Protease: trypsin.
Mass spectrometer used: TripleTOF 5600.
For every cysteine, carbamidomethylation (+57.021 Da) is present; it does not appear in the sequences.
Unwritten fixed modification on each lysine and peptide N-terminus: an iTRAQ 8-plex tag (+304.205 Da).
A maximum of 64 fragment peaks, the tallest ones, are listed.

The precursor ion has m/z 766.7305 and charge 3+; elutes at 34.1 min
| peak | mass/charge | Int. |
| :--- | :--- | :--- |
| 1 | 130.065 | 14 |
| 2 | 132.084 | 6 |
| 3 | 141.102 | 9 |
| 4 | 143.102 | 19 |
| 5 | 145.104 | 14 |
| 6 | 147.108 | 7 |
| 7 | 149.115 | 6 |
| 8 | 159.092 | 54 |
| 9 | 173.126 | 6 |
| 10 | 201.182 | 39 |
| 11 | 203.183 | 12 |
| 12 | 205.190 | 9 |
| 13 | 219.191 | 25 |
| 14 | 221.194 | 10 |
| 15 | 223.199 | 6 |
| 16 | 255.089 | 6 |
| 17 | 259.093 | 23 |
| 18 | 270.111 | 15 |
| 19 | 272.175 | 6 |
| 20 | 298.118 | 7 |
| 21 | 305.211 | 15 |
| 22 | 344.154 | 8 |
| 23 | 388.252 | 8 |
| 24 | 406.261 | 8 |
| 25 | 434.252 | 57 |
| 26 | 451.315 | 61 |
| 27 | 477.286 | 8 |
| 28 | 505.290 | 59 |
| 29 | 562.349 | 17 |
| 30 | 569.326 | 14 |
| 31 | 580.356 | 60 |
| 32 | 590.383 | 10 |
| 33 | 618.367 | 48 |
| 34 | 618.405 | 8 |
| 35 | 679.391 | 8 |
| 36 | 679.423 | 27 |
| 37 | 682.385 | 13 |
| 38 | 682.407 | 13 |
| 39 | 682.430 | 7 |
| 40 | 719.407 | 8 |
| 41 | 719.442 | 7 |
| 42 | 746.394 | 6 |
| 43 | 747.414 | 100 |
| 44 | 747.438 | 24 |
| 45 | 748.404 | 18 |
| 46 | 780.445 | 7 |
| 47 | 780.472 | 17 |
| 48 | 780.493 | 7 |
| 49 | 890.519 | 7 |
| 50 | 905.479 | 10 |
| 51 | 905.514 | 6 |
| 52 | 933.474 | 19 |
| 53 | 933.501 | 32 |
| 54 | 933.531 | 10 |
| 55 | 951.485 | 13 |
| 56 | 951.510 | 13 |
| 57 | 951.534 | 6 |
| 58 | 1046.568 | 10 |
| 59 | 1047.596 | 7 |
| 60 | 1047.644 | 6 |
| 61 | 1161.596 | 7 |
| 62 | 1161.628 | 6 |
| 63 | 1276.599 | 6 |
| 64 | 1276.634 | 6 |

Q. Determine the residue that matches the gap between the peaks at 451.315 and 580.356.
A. Here the gap is 129.041, a match for glutamate (E) with its residue mass of 129.043.

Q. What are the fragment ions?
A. 451.315 (y1+) | 580.356 (y2+) | 679.423 (y3+) | 780.472 (y4+) | 434.252 (b1+) | 505.290 (b2+) | 618.367 (b3+) | 747.414 (b4+) | 933.501 (b5+) | 1046.568 (b6+) | 1161.596 (b7+) | 1276.634 (b8+) | 562.349 (y2-H2O+) | 890.519 (y5-H2O+) | 406.261 (a1+) | 477.286 (a2+) | 590.383 (a3+) | 344.154 (int. NQT) | 159.092 (Imm-W) | 305.211 (cleaved tag)

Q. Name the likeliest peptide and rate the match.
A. EALEWLDDNQTVEK
Confidence: 99%

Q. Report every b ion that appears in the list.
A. b1, b2, b3, b4, b5, b6, b7 and b8.

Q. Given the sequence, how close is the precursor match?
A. Since the calculated m/z is 766.7406, the error works out to -13.2 ppm.